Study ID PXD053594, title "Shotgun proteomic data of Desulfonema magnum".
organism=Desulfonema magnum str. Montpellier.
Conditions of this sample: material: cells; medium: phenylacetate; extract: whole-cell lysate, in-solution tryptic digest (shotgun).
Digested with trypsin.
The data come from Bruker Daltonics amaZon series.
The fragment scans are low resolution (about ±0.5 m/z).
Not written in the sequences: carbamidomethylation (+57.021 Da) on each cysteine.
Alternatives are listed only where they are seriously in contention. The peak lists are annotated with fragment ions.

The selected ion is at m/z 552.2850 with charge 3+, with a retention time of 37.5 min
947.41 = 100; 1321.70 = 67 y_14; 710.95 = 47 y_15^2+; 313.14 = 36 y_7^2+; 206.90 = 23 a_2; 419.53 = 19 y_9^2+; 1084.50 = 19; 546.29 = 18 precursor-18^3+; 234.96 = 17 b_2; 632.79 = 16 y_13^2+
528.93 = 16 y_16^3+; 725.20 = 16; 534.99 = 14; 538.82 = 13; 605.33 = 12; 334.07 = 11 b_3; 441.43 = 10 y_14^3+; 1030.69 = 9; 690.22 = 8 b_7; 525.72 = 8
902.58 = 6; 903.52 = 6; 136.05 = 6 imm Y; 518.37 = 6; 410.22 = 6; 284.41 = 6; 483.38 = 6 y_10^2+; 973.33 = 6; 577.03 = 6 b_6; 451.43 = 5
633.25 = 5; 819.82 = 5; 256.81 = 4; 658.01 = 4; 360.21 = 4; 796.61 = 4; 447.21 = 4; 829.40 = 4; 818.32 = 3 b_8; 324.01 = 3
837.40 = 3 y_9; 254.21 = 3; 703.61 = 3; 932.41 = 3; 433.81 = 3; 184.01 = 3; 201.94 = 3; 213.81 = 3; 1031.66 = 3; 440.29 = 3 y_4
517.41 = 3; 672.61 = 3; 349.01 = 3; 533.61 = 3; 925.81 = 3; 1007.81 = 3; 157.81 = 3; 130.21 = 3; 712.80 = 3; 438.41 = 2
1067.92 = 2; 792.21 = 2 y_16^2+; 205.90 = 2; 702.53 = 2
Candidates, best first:
1) AYVGGELKPN[+0.9840]GGAHAGR (98%)
Modifications: deamidation on N10
Chemical formula: C71H111N23O23
Explained intensity: 49%
Bonds covered: 9 of 16
Species: Desulfonema magnum
Precursor neutral mass: 1653.833 Da
Residues whose order the peaks leave open: G5-E6, P9-N10, G11-A13, H14-R17